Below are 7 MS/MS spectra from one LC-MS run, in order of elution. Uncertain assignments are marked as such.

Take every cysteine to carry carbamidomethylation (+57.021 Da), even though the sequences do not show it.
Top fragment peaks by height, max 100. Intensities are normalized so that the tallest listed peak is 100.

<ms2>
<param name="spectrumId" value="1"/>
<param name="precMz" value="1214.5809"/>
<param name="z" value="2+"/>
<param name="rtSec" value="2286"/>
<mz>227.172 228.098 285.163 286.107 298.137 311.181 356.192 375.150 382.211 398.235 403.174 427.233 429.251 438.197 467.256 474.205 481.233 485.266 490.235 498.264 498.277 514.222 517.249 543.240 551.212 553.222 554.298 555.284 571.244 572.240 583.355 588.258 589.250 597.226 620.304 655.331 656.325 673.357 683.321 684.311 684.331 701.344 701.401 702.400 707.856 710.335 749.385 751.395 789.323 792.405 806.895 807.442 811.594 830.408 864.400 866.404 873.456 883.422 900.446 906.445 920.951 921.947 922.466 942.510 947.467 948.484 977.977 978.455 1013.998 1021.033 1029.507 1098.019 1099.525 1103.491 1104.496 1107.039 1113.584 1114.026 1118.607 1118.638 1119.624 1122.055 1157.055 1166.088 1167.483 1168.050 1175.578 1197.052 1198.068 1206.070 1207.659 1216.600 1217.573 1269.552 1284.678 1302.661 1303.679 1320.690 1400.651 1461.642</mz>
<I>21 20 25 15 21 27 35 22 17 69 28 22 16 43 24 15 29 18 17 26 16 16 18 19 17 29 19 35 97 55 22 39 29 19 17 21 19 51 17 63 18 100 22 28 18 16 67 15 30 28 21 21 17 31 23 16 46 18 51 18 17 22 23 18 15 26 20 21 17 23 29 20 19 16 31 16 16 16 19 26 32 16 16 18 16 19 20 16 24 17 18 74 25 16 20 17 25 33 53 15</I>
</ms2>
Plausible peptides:
- SESVANLQAQPSLNSIHS(ph)SPGPK: uncertain
- SESVANLQAQPSLNSIHSS(ph)PGPK: uncertain
Observed mass: 2427.147 Da
Fragment ions (first sequence): 286.11 b3-H2O+ | 356.19 int. NLQ | 398.24 y4+ | 467.26 y5-H2O+ | 485.27 y5+ | 554.30 y6-H3PO4+ | 571.24 b6-NH3+ | 588.26 b6+ | 684.31 b7-NH3+ | 701.34 b7+ | 751.40 y15-H3PO4++ | 789.32 y7+ | 864.40 y16++ | 883.42 b9-NH3+ | 900.45 b9+ | 920.95 y17++ | 977.98 y18++ | 1098.02 y21-NH3++ | 1103.49 y10+ | 1118.61 y11-H3PO4+ | 1122.06 y22-H3PO4++ | 1206.07 precursor-NH3++ | 1302.66 y13-H3PO4+ | 1400.65 y13+

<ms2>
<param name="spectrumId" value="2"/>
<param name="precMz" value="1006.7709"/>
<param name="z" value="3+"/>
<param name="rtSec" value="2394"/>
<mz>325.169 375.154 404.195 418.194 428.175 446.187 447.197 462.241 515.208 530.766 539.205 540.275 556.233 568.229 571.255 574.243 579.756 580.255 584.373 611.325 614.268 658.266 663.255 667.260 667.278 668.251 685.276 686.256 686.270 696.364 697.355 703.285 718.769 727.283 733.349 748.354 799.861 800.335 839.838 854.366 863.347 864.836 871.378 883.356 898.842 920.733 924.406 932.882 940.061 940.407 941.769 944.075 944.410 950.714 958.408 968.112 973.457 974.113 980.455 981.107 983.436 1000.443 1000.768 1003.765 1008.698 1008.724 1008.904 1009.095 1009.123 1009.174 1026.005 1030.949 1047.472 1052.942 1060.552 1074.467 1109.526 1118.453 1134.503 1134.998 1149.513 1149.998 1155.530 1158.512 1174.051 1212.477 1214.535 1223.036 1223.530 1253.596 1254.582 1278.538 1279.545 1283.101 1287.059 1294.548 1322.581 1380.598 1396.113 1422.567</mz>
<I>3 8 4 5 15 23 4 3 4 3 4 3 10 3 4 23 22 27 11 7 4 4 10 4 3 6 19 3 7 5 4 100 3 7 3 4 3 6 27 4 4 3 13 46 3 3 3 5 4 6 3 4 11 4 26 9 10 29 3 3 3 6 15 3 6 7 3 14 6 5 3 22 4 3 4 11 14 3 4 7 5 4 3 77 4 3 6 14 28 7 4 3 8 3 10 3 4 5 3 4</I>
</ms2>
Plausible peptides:
- TSADAQEPASPVVSPQQS(ph)PPTS(ph)PHTWR: probable
Share of listed intensity explained: 73%
Observed mass: 3017.291 Da
Fragment ions: 375.15 b4+ | 418.19 a5+ | 428.18 b5-H2O+ | 446.19 b5+ | 462.24 y3+ | 530.77 y9-H3PO4++ | 556.23 b6-H2O+ | 574.24 b6+ | 579.76 y9++ | 580.26 y9++ isotope | 614.27 y10-H3PO4++ | 663.26 y10++ | 685.28 b7-H2O+ | 686.27 b7-NH3+ | 696.36 y5+ | 703.29 b7+ | 718.77 y11-NH3++ | 727.28 y11++ | 800.34 b8+ | 839.84 y13++ | 863.35 y6+ | 871.38 b9+ | 883.36 y14++ | 932.88 y15++ | 940.41 b10-H2O+ | 944.08 y25+++ | 944.41 y25+++ isotope | 958.41 b10+ | 974.11 precursor-H3PO4+++ | 1000.77 precursor-H2O+++ | 1030.95 y17++ | 1074.47 y18++ | 1109.53 y20-H3PO4++ | 1149.51 y20-H2O++ | 1150.00 y20-NH3++ | 1158.51 y9+ | 1174.05 y21-H3PO4++ | 1223.04 y21++ | 1223.53 y21++ isotope | 1253.60 b13+ | 1278.54 y22-NH3++ | 1287.06 y22++ | 1322.58 y23++

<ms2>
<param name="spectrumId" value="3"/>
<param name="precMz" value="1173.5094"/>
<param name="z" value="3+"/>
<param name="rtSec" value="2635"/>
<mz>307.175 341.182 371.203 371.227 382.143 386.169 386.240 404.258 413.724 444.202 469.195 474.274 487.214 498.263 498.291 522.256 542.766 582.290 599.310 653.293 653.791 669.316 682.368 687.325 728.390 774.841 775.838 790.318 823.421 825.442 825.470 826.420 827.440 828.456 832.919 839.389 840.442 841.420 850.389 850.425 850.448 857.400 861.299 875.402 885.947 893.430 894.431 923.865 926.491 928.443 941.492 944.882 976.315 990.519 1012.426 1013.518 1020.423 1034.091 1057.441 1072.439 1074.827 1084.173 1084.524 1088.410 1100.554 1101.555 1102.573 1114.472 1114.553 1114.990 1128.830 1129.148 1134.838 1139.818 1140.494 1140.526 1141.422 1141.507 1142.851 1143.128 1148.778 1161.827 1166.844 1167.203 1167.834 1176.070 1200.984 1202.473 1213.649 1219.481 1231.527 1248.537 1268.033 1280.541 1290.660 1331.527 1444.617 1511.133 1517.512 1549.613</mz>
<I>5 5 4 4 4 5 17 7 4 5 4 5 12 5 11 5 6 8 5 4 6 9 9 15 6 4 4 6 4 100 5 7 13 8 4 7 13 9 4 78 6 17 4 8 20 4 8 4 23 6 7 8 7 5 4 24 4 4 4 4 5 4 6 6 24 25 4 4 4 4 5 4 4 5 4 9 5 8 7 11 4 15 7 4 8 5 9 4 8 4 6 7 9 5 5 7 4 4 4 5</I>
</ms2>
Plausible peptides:
- VGIVEPSSATS(ph)GDS(ph)DDAAPSGSGTLSSTPPSASPAAK: favoured
Observed mass: 3517.506 Da
Fragment ions: 386.17 int. PSGSG | 386.24 y4+ | 487.21 int. PSGSGT | 498.26 y11-H2O++ | 498.29 b5+ | 682.37 b7+ | 728.39 y8+ | 825.44 y9+ | 840.44 b9+ | 841.42 y19-H2O++ | 850.43 y19++ | 885.95 y20++ | 926.49 y10+ | 941.49 b10+ | 1013.52 y11+ | 1100.55 y12+ | 1101.56 y12+ isotope | 1167.83 precursor-NH3+++ | 1213.65 y13+ | 1280.54 b13+ | 1331.53 y28-NH3++ | 1511.13 y32++

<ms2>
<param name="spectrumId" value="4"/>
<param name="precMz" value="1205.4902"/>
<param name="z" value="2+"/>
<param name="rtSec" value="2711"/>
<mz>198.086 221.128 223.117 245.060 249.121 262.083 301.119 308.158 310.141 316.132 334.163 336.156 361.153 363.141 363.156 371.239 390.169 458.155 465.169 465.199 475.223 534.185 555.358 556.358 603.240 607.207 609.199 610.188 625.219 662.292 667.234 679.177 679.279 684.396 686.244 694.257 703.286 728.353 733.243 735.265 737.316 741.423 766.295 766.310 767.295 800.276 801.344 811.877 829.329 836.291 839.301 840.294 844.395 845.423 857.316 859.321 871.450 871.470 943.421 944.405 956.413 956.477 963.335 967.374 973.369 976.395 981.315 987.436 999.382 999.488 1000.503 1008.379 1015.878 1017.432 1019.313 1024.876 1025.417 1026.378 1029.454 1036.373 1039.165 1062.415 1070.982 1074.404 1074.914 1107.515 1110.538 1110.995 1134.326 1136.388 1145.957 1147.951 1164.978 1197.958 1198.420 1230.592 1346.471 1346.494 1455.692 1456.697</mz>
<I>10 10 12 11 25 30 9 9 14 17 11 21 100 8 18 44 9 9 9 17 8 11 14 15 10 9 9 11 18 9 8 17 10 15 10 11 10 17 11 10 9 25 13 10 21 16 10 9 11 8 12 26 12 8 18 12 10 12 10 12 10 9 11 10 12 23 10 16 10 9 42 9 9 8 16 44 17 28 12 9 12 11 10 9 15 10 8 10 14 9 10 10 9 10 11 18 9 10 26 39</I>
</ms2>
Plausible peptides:
- TFSECS(ph)YPETEEEGEALPVR: probable
Share of listed intensity explained: 24%
Observed mass: 2408.966 Da
Fragment ions: 221.13 a2+ | 249.12 b2+ | 308.16 a3+ | 336.16 b3+ | 371.24 y3+ | 465.20 b4+ | 555.36 y5+ | 607.21 b5-H2O+ | 625.22 b5+ | 684.40 y6+ | 694.26 b6-H3PO4+ | 728.35 y13++ | 741.42 y7+ | 844.40 y15-H3PO4++ | 857.32 b7-H3PO4+ | 1110.54 y10-H2O+ | 1145.96 y19-H2O++ | 1455.69 y13+ | 1456.70 y13+ isotope

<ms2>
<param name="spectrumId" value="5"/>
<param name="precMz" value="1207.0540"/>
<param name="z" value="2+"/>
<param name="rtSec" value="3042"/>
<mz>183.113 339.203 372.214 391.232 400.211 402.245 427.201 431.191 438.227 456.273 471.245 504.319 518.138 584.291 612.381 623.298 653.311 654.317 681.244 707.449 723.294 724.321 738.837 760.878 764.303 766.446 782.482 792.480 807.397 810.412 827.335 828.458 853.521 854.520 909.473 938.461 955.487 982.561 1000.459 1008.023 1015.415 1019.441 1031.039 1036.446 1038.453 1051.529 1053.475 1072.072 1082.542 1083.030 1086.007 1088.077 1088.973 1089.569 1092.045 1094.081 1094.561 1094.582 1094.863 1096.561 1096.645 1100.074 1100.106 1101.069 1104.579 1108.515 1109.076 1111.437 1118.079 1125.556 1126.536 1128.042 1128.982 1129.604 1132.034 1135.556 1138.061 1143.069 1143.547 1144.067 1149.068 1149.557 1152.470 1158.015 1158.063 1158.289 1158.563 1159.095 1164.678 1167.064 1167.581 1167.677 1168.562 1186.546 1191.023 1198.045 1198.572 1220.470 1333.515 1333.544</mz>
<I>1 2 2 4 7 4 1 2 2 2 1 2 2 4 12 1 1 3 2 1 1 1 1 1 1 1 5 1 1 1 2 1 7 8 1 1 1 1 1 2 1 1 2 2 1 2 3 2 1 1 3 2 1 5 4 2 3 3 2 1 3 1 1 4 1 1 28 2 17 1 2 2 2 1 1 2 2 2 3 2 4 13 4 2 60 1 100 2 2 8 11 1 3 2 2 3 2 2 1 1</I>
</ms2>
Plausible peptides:
- GWRPSS(ph)REDS(ph)LEAGLPLQVR: probable
- GWRPS(ph)SREDS(ph)LEAGLPLQVR: outside chance
Share of listed intensity explained: 49%
Observed mass: 2412.093 Da
Fragment ions (first sequence): 339.20 int. PLQ | 372.21 a3+ | 400.21 b3+ | 402.25 y3+ | 584.29 b5+ | 612.38 y5+ | 653.31 b6-H3PO4+ | 782.48 y7+ | 853.52 y8+ | 938.46 b8-H3PO4+ | 982.56 y9+ | 1036.45 b8+ | 1053.48 b9-H3PO4+ | 1158.06 precursor-H3PO4++ | 1158.56 precursor-H3PO4++ isotope | 1164.68 y11-H3PO4+ | 1198.05 precursor-H2O++ | 1220.47 b10-H3PO4+ | 1333.54 b11-H3PO4+

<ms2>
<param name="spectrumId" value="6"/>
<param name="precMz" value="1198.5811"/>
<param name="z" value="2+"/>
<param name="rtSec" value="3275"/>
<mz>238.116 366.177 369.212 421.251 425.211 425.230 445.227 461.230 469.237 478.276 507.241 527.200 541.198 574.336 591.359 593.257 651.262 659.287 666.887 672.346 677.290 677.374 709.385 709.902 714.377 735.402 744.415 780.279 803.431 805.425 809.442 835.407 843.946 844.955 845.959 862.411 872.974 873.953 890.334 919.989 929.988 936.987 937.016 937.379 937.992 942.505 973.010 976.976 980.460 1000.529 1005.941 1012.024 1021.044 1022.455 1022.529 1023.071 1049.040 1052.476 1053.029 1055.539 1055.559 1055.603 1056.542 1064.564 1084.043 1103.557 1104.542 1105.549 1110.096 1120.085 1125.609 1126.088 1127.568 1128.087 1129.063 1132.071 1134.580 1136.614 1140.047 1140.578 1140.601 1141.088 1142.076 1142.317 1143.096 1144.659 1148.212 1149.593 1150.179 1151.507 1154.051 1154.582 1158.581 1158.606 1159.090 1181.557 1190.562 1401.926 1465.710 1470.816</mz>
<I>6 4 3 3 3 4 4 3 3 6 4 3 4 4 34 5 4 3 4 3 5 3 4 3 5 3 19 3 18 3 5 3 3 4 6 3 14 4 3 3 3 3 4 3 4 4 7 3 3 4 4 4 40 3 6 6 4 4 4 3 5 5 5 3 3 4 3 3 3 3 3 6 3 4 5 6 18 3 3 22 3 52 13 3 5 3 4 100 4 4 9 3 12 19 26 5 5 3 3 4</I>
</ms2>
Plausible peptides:
- TSS(ph)PAQGAEASVSALRPDLGFVR: favoured
Observed mass: 2395.148 Da
Fragment ions: 421.25 y3+ | 425.21 int. PAQGA | 478.28 y4+ | 574.34 y5-NH3+ | 591.36 y5+ | 735.40 y14-H2O++ | 744.42 y14++ | 780.28 b8+ | 803.43 y7+ | 872.97 y17++ | 936.99 y18++ | 942.51 y8-NH3+ | 1012.02 y20-H2O++ | 1021.04 y20++ | 1055.56 y21-H3PO4++ | 1055.60 y9-NH3+ | 1104.54 y21++ | 1149.59 precursor-H3PO4++ | 1470.82 y14-NH3+

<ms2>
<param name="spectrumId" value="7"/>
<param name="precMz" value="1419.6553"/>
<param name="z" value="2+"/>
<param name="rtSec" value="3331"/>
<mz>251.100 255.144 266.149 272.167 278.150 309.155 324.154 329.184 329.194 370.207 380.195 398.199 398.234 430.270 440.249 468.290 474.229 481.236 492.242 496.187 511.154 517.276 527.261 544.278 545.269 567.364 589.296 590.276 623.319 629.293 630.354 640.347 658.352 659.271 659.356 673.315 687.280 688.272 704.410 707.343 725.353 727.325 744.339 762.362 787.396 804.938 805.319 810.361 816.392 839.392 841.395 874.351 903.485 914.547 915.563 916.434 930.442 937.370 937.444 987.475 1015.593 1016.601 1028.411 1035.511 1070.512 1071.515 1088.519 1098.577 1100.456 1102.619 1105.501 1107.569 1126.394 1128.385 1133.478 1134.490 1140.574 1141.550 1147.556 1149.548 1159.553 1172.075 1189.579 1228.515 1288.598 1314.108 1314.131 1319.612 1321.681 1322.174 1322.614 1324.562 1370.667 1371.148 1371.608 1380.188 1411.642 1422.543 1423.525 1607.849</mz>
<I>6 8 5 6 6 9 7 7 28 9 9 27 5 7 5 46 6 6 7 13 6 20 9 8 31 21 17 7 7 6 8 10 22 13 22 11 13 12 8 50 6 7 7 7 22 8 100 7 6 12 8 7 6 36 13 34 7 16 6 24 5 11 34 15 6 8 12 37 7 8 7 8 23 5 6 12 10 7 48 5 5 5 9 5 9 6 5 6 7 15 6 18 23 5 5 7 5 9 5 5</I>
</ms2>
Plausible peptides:
- ISYT(ph)PPES(ph)PVPSYASSTPLHVPVPR: uncertain
- IS(ph)YTPPES(ph)PVPSYASSTPLHVPVPR: outside chance
- IS(ph)YT(ph)PPESPVPSYASSTPLHVPVPR: outside chance
- ISYT(ph)PPESPVPSYAS(ph)STPLHVPVPR: outside chance
Observed mass: 2837.296 Da
Fragment ions (first sequence): 255.14 y2-NH3+ | 272.17 y2+ | 324.15 int. PPE | 468.29 y4+ | 544.28 b5-H3PO4+ | 567.36 y5+ | 704.41 y6+ | 914.55 y8+ | 937.37 b8-H3PO4+ | 1015.59 y9+ | 1098.58 y21-H3PO4++ | 1102.62 y10+ | 1133.48 b10-H3PO4+ | 1147.56 y21++ | 1314.13 y24-H3PO4++ | 1319.61 y23++ | 1370.67 precursor-H3PO4++ | 1607.85 y15+

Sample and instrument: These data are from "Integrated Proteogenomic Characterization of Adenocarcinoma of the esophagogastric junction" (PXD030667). The biological material was derived from Homo sapiens. Proteogenomic study of adenocarcinoma of the esophagogastric junction (AEG), profiling the proteome and phosphoproteome of tumor tissues and paired normal adjacent tissues from 103 untreated patients. Tumor versus normal differences and proteomic subtypes of tumors were examined. Cleaved with trypsin. For these measurements the instrument was autoflex.